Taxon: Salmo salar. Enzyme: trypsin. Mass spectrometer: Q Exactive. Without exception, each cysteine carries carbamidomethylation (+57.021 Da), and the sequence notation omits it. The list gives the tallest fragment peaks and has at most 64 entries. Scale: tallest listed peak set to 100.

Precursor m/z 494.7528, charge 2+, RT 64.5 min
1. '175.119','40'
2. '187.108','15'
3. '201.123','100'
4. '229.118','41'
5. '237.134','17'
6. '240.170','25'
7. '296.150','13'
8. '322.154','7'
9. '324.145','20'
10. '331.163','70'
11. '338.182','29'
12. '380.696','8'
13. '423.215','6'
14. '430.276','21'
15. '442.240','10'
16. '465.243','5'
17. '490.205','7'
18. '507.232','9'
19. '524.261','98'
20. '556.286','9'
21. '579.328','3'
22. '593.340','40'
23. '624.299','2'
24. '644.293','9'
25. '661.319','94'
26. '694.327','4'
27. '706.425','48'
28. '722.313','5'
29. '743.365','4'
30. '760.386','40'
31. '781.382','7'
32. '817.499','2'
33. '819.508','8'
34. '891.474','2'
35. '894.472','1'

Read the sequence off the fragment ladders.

In neutral form, the 2+ precursor at m/z 494.7528 has a mass of 987.491 Da.

y ladder, starting at 19.018 for water plus a proton, read from the C-terminus:
y1 175.119: +156.101 = R
y2 338.182: +163.063 = Y
y3 524.261: +186.079 = W
y4 661.319: +137.058 = H
y5 760.386: +99.067 = V
From: last y ion; to: whole peptide (MH+); difference: 228.11 = a gap, perhaps D + L/I, or E + V, or M + P

The b ions, taken from the N-terminus, build up from a proton (1.007):
b2 229.118: +228.111 = a gap, perhaps D + L/I, or E + V, or M + P
b4 465.243: +236.125 = a gap, perhaps H + V
From the last b ion to the whole peptide (MH+, less water): 505.24 = an unassigned stretch

These singly charged ions give only part of the sequence: (228.111 Da)VHWYR.

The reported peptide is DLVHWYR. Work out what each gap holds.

Gap 228.111 -> DL (228.111)
Its calculated mass is 987.493 Da, and the precursor gives 987.491.

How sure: almost certain, 99%
Interpreted peaks:
175.12  y1
338.18  y2
524.26  y3
661.32  y4
331.16  y4^2+
760.39  y5
380.70  y5^2+
229.12  b2
465.24  b4
507.23  y3-17
644.29  y4-17
743.37  y5-17
201.12  a2
237.13  int(VH)
296.15  int(HW-28)
324.15  int(HW)
423.22  int(VHW)